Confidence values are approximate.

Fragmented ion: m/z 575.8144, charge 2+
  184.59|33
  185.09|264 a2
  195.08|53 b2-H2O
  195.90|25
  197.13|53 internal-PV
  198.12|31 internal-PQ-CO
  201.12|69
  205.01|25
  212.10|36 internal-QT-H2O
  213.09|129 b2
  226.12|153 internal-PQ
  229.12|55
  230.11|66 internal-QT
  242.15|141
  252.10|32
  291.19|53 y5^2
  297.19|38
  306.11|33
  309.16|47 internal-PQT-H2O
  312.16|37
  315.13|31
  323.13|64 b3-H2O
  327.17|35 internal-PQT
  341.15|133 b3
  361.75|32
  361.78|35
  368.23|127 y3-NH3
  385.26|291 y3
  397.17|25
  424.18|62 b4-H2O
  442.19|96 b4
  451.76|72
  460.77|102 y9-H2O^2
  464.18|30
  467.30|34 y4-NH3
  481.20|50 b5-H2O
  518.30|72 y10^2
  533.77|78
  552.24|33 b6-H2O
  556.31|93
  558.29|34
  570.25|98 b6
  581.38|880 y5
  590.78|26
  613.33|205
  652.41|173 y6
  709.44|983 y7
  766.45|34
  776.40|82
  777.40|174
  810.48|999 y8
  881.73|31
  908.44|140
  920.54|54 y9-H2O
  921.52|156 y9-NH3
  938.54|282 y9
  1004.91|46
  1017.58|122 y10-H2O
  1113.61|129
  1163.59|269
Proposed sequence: DPQTGAPVPLR
Confidence: high
Runners-up: none in contention
Modified residues: none; Molecular formula: C50H83N15O16; Calculated mass: 1149.6142 Da; Mass error: +0.0 ppm; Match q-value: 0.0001; Protein match: Acetyl-CoA carboxylase (ACC1, Q00955); Position in protein: 1431-1441; Neutral mass: 1149.614 Da

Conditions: The sample material stems from Saccharomyces cerevisiae. Sample details: material: affinity pull-down eluate. enzyme=trypsin. Spectra from Orbitrap Fusion Lumos. Note that fragments of known charge are reported as if singly charged.